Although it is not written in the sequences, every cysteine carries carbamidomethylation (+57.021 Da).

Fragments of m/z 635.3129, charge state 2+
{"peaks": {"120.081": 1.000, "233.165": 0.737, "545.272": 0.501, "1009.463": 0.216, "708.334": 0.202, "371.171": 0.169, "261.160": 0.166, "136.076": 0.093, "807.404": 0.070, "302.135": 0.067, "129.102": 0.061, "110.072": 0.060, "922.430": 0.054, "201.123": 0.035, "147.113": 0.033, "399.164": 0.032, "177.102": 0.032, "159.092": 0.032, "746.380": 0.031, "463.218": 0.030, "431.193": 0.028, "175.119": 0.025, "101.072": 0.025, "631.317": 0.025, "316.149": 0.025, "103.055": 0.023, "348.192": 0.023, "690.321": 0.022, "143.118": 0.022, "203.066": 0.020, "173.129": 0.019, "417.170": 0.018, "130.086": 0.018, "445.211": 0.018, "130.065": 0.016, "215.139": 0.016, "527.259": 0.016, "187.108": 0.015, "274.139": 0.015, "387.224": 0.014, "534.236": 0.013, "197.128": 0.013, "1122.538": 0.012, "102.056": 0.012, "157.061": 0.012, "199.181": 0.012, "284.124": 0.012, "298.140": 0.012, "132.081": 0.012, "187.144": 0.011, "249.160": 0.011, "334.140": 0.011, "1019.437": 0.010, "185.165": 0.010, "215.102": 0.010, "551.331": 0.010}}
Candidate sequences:
1. FLSDVYPD(-h2o)GFK (85%)
2. anything else (15%)
Chemical formula: C62H84N12O17 | Monoisotopic mass: 1268.6077 Da | Explained intensity: 84% | Backbone bonds with an ion: 7 of 10 | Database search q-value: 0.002
Annotated peaks: 120.081 F immonium; 233.165 a2; 545.272 y5; 1009.463 y9; 708.334 y6; 261.160 b2; 136.076 Y immonium; 807.404 y7; 302.135 int. SDV; 129.102 y1-H2O; 922.430 y8; 201.123 int. LS; 147.113 y1; 399.164 int. PD(-h2o)GF; 463.218 b4; 431.193 y4-NH3; 316.149 int. LSD; 348.192 b3; 690.321 y6-H2O; 203.066 int. SD; 173.129 int. LS-CO; 130.086 y1-NH3; 445.211 b4-H2O; 527.259 y5-H2O; 187.108 int. DV-CO; 1122.538 y10; 284.124 int. SDV-H2O; 298.140 int. LSD-H2O; 215.102 int. DV

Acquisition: Sample: Homo sapiens. HepG2 cells transfected with Flag/SBP-PHF2; anti-Flag or streptavidin affinity pull-down; SDS-PAGE, in-gel reduction, alkylation and trypsin digestion; nanoLC (Easy nLC-1000) Q Exactive, data-dependent top-20 MS/MS, 70 min gradient. The sample: strain: HepG2; material: cells; genotype: overexpression of Flag/SBP-tagged PHF2; extract: streptavidin affinity pull-down; treatment: bait: Flag/SBP-PHF2. The digestion used trypsin. MS instrument: Q Exactive | fragmentation: HCD.